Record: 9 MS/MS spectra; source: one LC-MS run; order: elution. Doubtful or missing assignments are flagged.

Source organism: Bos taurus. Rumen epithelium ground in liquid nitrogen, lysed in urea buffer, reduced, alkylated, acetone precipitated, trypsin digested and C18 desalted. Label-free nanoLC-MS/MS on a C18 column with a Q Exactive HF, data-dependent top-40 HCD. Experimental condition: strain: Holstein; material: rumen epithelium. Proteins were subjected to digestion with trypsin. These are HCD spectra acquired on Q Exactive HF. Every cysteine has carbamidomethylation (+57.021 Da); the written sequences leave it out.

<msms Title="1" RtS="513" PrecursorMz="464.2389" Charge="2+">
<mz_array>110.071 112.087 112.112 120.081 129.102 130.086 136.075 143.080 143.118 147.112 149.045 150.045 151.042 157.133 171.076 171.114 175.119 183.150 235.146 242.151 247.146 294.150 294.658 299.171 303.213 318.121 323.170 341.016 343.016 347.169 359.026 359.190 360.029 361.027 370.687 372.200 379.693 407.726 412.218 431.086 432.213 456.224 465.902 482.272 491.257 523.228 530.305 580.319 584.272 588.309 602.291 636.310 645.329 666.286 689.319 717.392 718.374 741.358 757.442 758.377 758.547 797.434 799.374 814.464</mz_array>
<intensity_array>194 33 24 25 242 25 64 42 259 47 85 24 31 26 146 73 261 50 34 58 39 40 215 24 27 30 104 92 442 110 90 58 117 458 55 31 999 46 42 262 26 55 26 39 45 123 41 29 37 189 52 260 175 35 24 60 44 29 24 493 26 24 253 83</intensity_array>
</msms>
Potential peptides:
1) KYLSTCR [highly likely, 90%]
Molecular formula: C39H66N12O12S
Share of listed intensity explained: 14%
Cleavages seen: 4 of 6
Annotation:
112.087,immonium R-NH3
136.075,immonium Y
175.119,y1
318.121,y2-NH3
523.228,y4
636.310,y5
799.374,y6

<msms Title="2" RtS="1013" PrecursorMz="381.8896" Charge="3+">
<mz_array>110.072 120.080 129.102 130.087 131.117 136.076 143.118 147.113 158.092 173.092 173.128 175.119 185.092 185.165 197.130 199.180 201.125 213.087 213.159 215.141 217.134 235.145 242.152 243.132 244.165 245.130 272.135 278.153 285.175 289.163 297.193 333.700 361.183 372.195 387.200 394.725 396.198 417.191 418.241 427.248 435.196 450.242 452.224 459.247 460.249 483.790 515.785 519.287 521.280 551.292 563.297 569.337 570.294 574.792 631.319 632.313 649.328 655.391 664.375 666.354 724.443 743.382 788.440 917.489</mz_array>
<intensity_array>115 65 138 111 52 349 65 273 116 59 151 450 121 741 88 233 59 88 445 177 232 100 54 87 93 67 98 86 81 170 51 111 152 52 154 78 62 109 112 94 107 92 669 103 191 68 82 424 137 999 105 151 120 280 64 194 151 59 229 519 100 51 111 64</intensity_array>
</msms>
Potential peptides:
1) LLEAGRPM[Oxidation]IK [highly likely, 90%]
Molecular formula: C50H90N14O14S
Share of listed intensity explained: 14%
Cleavages seen: 5 of 9
Protein match: Short/branched chain specific acyl-CoA dehydrogenase, mitochondrial (ACADSB, Q5EAD4)
Annotation:
129.102,y1-H2O
130.087,y1-NH3
147.113,y1
199.180,a2
394.725,y7^2+
427.248,b4
450.242,y8-H2O^2+
459.247,y8^2+
483.790,y9-CH4SO^2+
515.785,y9^2+
724.443,y7-CH4SO
788.440,y7
917.489,y8

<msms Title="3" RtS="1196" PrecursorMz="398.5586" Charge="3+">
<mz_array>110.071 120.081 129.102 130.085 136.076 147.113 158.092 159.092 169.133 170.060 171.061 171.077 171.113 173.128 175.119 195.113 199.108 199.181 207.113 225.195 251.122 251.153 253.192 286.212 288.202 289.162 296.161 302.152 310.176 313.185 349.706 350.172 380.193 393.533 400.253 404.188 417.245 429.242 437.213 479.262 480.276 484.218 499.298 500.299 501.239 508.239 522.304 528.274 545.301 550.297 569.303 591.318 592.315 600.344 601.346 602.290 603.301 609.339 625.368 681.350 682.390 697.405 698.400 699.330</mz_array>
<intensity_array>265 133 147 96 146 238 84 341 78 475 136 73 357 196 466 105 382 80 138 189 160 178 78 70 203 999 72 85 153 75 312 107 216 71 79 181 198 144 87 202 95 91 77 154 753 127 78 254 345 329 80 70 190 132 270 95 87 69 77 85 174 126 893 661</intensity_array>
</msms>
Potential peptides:
1) IHEVAVQELR [almost certain, 99%]
Molecular formula: C52H88N16O16
Share of listed intensity explained: 23%
Cleavages seen: 8 of 9
Protein match: Myosin heavy chain 14 (MYH14, A0AAA9S4Q7)
Annotation:
110.071,immonium H
158.092,y1-NH3
175.119,y1
251.153,b2
288.202,y2
380.193,b3
417.245,y3
437.213,int HEVA
479.262,b4
522.304,a5
528.274,y4-NH3
545.301,y4
550.297,b5
697.405,y6-H2O

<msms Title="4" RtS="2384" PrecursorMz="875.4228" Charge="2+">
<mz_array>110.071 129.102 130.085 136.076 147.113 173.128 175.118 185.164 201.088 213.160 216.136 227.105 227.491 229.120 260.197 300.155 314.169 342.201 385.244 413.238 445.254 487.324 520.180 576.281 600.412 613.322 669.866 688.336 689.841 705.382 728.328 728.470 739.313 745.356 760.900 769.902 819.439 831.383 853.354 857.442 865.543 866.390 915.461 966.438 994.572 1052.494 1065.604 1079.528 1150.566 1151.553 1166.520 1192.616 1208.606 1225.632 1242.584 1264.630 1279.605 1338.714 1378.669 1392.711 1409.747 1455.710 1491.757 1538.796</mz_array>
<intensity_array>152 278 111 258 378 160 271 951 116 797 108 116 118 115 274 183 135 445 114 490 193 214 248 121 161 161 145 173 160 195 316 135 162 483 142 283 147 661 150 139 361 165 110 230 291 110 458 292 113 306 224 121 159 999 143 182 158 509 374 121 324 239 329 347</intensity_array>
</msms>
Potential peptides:
1) SKEYTACELMNIYK [about even, 55%]
2) LEELDADKAEM[Oxidation]RASR [less likely, 5%]
Different peptides fit this precursor.
Annotation, assuming the first:
129.102,y1-H2O
130.085,y1-NH3
136.076,immonium Y
147.113,y1
216.136,b2
1052.494,y8-H2O
1242.584,y10
Looks chimeric with: LVEALCAEHQINLIK, 2+, precursor 875.98. Ions: b2 213.160, y2 260.197, b3 342.201, b4 413.238, y4 487.324, y5 600.412, y6 728.470, y8 994.572, y9 1065.604, b10 1151.553, y10 1225.632, b11 1264.630, y11 1338.714, b13 1491.757, y13 1538.796

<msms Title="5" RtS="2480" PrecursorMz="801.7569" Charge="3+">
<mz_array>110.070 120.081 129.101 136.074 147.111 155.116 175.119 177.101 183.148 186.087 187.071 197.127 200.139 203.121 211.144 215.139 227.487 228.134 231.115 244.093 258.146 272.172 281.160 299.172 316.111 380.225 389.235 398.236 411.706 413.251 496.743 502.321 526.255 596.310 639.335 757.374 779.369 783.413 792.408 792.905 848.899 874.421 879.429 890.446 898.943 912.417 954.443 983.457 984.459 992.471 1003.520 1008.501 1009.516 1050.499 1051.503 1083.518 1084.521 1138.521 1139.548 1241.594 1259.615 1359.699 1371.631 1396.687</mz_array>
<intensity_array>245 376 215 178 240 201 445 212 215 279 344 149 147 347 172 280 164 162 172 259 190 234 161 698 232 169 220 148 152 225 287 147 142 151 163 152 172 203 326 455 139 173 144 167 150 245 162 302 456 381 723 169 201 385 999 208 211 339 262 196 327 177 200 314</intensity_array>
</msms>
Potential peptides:
1) QGLVPLVNSVHGSQLGNAEDLQK [highly likely, 90%]
Molecular formula: C103H171N31O35
Share of listed intensity explained: 28%
Cleavages seen: 9 of 22
Protein match: Apolipoprotein A-IV (APOA4, Q32PJ2)
Annotation:
110.070,immonium H
129.101,y1-H2O
147.111,y1
186.087,b2
258.146,y2-NH3
281.160,b3-H2O
299.172,b3
316.111,int AED
380.225,b4-H2O
398.236,b4
848.899,y16^2+
874.421,y8
1003.520,y19^2+
1008.501,b20^2+
1241.594,y12-H2O
1259.615,y12
1396.687,y13

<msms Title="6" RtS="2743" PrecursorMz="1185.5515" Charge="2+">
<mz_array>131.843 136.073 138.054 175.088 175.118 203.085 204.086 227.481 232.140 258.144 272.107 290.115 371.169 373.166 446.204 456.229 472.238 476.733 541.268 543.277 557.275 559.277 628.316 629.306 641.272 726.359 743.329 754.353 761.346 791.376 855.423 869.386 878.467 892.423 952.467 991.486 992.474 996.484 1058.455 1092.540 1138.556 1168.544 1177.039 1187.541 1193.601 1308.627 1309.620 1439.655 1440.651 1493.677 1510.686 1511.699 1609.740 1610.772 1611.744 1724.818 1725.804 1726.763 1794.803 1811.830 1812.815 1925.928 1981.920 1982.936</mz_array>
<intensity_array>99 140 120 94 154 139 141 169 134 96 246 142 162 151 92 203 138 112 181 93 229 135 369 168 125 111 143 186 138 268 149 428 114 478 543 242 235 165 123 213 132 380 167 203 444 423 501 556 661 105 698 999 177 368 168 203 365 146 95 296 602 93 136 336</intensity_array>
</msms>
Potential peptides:
1) MASVGLSDVAMDTTVTYATSHGR [almost certain, 99%]
Molecular formula: C98H160N28O36S2
Share of listed intensity explained: 57%
Cleavages seen: 19 of 22
Protein match: Basement membrane-specific heparan sulfate proteoglycan core protein (HSPG2, A0AAA9TDR0)
Annotation:
136.073,immonium Y
175.088,a2
175.118,y1
203.085,b2
232.140,y2
258.144,int ASV
272.107,b3-H2O
290.115,b3
371.169,b4-H2O
446.204,b5
456.229,y4
557.275,y5
628.316,y6
743.329,b8-H2O
761.346,b8
791.376,y7
892.423,y8
991.486,y9
1092.540,y10
1177.039,prec-NH3^2+
1193.601,y11
1308.627,y12
1309.620,y12 iso1
1439.655,y13
1440.651,y13 iso1
1493.677,y14-NH3
1510.686,y14
1511.699,y14 iso1
1609.740,y15
1794.803,y17-NH3
1811.830,y17
1981.920,y19

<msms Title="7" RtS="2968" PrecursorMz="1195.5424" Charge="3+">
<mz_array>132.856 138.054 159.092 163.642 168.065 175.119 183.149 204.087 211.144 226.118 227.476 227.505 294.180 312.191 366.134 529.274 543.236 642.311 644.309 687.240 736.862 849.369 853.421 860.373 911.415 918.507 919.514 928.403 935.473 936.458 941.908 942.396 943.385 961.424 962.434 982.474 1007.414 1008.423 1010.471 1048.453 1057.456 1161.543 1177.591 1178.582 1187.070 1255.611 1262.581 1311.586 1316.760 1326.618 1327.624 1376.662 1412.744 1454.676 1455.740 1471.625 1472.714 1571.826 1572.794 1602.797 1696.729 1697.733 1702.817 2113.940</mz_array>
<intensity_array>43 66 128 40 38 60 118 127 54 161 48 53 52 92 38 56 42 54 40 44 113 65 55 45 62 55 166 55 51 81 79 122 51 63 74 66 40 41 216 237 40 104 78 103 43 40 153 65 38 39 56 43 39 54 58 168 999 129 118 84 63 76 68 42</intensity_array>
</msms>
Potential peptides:
1) KFCASGPYVGEDCPQWMVPITISTSEDSSHAK [highly likely, 90%]
Molecular formula: C155H234N40O52S3
Share of listed intensity explained: 60%
Cleavages seen: 15 of 31
Protein match: Aminopeptidase (NPEPPS, E1BP91)
Annotation:
159.092,immonium W
183.149,int PI-CO
211.144,int PI
226.118,int PQ
294.180,int PIT-H2O
312.191,int PIT
529.274,y5
543.236,int PQWM
642.311,int PQWMV
644.309,y6
736.862,y14^2+
860.373,y8
911.415,b8
936.458,y17-NH3^2+
941.908,b16^2+
961.424,y9
962.434,y9 iso1
1007.414,b17^2+
1010.471,b9
1048.453,y10
1161.543,y11
1262.581,y12
1311.586,b12
1471.625,b13
1472.714,y14
1696.729,b15
1697.733,b15 iso1
1702.817,y16

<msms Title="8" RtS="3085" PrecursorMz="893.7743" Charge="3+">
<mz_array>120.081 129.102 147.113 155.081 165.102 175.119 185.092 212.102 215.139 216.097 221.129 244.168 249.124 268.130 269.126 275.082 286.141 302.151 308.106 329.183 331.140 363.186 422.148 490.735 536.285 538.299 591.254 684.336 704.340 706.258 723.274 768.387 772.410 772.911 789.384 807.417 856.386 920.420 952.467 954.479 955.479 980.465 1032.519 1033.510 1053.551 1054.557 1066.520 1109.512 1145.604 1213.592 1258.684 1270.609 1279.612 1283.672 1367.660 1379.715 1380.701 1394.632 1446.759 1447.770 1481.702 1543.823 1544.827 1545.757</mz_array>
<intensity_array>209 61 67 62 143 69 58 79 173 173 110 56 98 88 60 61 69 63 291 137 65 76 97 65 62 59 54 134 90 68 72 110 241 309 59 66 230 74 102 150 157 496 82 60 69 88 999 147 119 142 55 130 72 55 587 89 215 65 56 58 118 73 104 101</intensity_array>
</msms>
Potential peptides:
1) SQLVSGEATVAELDGLEPDTEYTVR [highly likely, 90%]
Molecular formula: C114H183N29O45
Share of listed intensity explained: 21%
Cleavages seen: 10 of 24
Protein match: Collagen alpha-1(VII) chain (COL7A1, A0AAA9TK71)
Annotation:
175.119,y1
216.097,b2
286.141,int LDG
329.183,b3
490.735,y8^2+
538.299,y4
768.387,y6
954.479,y17^2+
955.479,b10-NH3
980.465,y8
1109.512,y9
1279.612,y11
1394.632,y12

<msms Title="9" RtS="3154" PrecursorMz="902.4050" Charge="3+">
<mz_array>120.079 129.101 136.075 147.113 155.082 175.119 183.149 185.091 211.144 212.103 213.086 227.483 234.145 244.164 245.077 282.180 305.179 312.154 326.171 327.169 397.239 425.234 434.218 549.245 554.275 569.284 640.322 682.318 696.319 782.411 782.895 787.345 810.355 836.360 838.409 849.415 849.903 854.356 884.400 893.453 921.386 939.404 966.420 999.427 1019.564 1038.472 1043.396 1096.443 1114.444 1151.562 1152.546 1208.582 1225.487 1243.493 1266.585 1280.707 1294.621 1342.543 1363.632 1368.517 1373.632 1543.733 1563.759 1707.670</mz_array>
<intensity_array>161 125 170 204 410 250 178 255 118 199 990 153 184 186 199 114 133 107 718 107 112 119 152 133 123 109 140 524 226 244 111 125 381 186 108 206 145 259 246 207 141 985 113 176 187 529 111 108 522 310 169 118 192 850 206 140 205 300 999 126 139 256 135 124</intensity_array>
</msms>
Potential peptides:
1) APLATGEEDDDEVPDLVENFDEASK [almost certain, 99%]
Molecular formula: C114H173N27O49
Share of listed intensity explained: 66%
Cleavages seen: 18 of 24
Protein match: Transcription factor BTF3 (BTF3, F6PWU2)
Annotation:
120.079,immonium F
129.101,y1-H2O
147.113,y1
183.149,int PL-CO
185.091,int PD-CO
211.144,int PL
213.086,int PD
234.145,y2
245.077,int ED
282.180,b3
305.179,y3
312.154,int VPD
326.171,int EVP
434.218,y4
549.245,y5
640.322,b7
682.318,y12^2+
696.319,y6
810.355,y7
884.400,b9
921.386,y8-H2O
939.404,y8
999.427,b10
1038.472,y9
1096.443,b11-H2O
1114.444,b11
1151.562,y10
1225.487,b12-H2O
1243.493,b12
1266.585,y11
1342.543,b13
1363.632,y12